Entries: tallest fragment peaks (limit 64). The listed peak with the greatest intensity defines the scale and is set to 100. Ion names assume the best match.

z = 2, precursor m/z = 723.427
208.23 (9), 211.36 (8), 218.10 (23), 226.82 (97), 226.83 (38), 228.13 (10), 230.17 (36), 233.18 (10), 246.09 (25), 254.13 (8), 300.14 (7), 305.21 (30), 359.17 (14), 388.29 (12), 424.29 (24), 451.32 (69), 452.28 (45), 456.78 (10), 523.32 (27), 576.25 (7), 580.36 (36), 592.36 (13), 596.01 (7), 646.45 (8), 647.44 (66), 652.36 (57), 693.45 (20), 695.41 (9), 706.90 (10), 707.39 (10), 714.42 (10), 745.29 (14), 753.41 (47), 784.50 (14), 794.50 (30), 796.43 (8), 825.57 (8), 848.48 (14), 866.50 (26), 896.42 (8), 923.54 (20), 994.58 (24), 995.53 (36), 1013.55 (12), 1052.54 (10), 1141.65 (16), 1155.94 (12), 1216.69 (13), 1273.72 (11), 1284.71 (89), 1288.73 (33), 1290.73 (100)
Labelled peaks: 451.32 y1; 580.36 y2; 693.45 y3; 794.50 y4; 923.54 y5; 994.58 y6; 452.28 b1; 523.32 b2; 652.36 b3; 753.41 b4; 866.50 b5; 995.53 b6; 848.48 b5-H2O; 424.29 a1; 714.42 parent-H2O++; 305.21 whole tag
Best hit: [TMTpro]-FAQ[Deamidated]TLEK[TMTpro]
Match confidence: 99%
Matched intensity: 40%; Species: Bdellovibrio bacteriovorus; Precursor neutral mass: 1444.839 Da

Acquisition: The digestion used trypsin. Instrument for these spectra: Orbitrap Fusion Lumos.